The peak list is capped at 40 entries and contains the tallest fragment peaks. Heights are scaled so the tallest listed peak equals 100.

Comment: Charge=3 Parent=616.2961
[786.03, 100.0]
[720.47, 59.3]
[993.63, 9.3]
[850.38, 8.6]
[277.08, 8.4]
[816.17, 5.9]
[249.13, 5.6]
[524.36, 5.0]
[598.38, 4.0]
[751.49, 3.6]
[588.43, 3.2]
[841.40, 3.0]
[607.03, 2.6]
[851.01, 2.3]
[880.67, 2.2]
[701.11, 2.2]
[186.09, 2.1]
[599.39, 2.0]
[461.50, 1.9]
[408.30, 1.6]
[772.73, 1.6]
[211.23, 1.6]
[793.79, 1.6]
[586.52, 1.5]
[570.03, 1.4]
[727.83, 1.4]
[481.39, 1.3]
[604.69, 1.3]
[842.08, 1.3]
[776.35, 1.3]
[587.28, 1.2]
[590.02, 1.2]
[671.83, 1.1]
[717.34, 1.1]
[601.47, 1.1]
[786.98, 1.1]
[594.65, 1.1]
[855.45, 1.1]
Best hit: FEMPYEEAK[Label:13C(6)15N(2)]EWMLK[Label:13C(6)15N(2)]
Confidence: probable, 90%
Not ruled out: none
Mods: a heavy SILAC label on K9 and a heavy SILAC label on K14
Elemental formula: C73[13C]12H123N13[15N]4O24S2
Precursor error: +0.7 ppm
Intensity explained: 74%
Backbone bonds with an ion: 2 of 13
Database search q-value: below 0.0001
Protein: Oligopeptidase F (NWMN_0870, A0A0H3KBV6)
Residues: 317-330
Species: Staphylococcus aureus
Measured neutral mass: 1845.866 Da
Assignments:
mz,ion
786.03,y12^2
720.47,y11^2
850.38,y6 or y13^2
277.08,b2
249.13,a2
524.36,y12^3
841.40,y13-H2O^2

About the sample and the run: Sample origin: Staphylococcus aureus subsp. aureus str. Newman. Proteins were digested with trypsin. Tandem mass spectra were obtained by CID. Fragments were measured at unit resolution, so match them within 0.5 m/z.